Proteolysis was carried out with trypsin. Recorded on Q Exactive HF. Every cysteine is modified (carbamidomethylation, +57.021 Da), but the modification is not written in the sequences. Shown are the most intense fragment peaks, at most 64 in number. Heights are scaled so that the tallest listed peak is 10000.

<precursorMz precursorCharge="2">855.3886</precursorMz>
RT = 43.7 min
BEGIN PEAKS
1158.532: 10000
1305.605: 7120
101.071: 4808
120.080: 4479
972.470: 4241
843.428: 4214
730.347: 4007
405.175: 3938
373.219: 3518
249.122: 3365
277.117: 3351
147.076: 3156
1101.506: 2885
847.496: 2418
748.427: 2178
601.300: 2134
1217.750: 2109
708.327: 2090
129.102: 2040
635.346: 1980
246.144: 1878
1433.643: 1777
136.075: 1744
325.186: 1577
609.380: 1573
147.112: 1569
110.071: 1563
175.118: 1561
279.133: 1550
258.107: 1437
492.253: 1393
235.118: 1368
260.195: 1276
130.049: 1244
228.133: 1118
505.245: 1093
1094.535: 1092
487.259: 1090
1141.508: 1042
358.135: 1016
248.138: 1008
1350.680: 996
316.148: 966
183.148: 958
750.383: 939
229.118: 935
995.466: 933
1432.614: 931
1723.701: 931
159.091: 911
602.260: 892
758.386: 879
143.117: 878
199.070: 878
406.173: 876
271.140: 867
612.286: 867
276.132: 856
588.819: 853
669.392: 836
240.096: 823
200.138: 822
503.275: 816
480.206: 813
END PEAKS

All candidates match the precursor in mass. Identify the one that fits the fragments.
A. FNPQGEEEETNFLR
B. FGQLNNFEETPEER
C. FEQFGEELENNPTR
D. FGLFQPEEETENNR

C, sequence FEQFGEELENNPTR. The b and y ion matches total 2 for A, 1 for B, 13 for C and 1 for D.

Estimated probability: 99%
Peak annotations: 101.07 (imm. Q), 120.08 (imm. F), 175.12 (y1), 240.10 (internal EQ-H2O), 248.14 (internal QF-CO), 249.12 (a2), 258.11 (internal EQ), 276.13 (internal QF), 277.12 (b2), 358.14 (internal ENN), 373.22 (y3), 405.18 (b3), 487.26 (y4), 601.30 (y5), 708.33 (y12-H2O^2+), 730.35 (y6), 843.43 (y7), 972.47 (y8), 1101.51 (y9), 1141.51 (y10-NH3), 1158.53 (y10), 1305.61 (y11), 1433.64 (y12)